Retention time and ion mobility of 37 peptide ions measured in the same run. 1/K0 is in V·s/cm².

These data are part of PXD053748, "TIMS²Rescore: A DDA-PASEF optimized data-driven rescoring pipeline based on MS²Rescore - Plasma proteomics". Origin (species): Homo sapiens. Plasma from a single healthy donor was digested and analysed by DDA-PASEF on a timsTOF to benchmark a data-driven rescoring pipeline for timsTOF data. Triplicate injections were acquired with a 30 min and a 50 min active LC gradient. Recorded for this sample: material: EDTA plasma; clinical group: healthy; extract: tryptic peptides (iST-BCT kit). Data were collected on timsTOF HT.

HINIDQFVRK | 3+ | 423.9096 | 33.7 min | 0.742
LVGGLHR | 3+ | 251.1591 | 11.7 min | 0.634
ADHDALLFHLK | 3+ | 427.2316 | 43.0 min | 0.762
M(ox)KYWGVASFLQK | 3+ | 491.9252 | 48.6 min | 0.805
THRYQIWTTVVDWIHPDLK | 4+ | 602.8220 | 51.2 min | 0.902
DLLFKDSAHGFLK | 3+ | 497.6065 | 47.8 min | 0.843
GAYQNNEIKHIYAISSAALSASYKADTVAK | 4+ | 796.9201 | 49.1 min | 1.096
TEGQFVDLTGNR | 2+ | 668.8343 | 38.4 min | 0.935
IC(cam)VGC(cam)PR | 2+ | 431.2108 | 15.7 min | 0.784
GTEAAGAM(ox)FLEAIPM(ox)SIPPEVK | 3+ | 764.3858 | 51.4 min | 1.024
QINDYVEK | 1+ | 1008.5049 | 18.2 min | 1.131
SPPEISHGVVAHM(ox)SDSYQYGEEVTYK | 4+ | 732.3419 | 37.2 min | 0.951
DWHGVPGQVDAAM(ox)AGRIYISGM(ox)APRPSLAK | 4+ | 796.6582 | 46.8 min | 1.041
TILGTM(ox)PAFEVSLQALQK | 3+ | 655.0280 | 51.5 min | 0.932
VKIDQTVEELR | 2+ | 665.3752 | 35.0 min | 0.989
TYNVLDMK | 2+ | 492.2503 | 39.9 min | 0.835
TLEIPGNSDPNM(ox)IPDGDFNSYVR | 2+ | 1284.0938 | 49.5 min | 1.263
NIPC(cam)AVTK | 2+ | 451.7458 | 17.2 min | 0.842
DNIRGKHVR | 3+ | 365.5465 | 3.1 min | 0.708
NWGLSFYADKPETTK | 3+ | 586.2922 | 47.1 min | 0.870
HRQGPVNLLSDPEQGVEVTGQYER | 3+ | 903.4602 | 45.9 min | 0.986
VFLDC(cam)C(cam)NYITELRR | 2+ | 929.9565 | 48.1 min | 1.165
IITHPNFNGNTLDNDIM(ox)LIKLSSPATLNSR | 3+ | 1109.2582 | 50.9 min | 1.215
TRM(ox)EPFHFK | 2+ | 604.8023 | 20.3 min | 0.897
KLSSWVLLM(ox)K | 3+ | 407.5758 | 46.2 min | 0.732
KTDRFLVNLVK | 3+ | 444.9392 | 39.2 min | 0.762
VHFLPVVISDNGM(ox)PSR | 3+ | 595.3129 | 48.1 min | 0.823
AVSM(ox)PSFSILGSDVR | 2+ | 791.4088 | 49.4 min | 1.060
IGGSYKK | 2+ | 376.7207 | 5.2 min | 0.747
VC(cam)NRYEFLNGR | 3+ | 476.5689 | 29.6 min | 0.769
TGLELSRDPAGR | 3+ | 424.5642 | 24.3 min | 0.729
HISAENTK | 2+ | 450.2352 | 2.9 min | 0.805
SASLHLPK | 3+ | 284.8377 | 21.2 min | 0.683
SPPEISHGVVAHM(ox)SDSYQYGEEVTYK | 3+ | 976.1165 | 37.3 min | 1.003
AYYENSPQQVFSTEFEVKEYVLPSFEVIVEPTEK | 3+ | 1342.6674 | 52.0 min | 1.208
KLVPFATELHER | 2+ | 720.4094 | 37.5 min | 1.013
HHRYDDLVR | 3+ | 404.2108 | 11.4 min | 0.744